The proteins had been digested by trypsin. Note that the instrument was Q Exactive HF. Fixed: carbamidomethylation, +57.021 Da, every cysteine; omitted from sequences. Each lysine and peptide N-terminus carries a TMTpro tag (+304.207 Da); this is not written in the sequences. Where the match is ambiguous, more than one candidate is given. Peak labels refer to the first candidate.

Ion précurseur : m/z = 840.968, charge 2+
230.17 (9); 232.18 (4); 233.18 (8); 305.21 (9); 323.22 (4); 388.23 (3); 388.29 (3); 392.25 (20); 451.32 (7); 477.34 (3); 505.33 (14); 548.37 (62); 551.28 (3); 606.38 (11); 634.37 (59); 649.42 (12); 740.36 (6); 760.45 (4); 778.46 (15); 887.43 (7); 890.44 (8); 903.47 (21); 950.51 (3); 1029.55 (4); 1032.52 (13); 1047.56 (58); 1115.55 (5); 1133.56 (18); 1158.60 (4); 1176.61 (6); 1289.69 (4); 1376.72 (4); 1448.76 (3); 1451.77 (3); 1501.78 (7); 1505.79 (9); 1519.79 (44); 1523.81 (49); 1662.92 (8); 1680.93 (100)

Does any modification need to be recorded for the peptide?
No.

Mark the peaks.
tag ion = 305.21; b1 = 392.25; y1 = 451.32; a2 = 477.34; b2 = 505.33; y2 = 548.37; a3 = 606.38; b3 = 634.37; y3 = 649.42; y4-H2O = 760.45; y4 = 778.46; b6 = 903.47; y6 = 950.51; y7-H2O = 1029.55; b7 = 1032.52; y7 = 1047.56; b8-H2O = 1115.55; b8 = 1133.56; y8-H2O = 1158.60; y8 = 1176.61; y9 = 1289.69; p = 1680.93

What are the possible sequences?
SLEPGDETPK
Certainty: 99%
Also possible: nothing close

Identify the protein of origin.
Protein PRRC2A (Prrc2a, Q6MG48), residues 972 to 981; number of other genes with the same peptide: 1.